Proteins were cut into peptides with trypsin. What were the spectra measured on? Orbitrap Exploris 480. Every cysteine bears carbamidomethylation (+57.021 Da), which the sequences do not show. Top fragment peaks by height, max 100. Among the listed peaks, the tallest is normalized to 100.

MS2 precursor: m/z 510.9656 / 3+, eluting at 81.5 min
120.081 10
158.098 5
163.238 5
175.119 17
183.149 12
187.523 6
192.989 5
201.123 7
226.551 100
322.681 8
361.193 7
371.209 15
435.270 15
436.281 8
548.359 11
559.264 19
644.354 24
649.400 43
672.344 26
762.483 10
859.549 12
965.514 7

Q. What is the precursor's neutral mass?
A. By the relation M = (m/z − 1.00728) × 3, M is 1529.875 Da.

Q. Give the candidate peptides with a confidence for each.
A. LRECLPLTIFLR (firm, 99%)

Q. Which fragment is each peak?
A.
mz,ion
175.12,y1
435.27,y3
548.36,y4
649.40,y5
762.48,y6
859.55,y7
559.26,b4
672.34,b5
965.51,b8-H2O
644.35,a5
120.08,imm F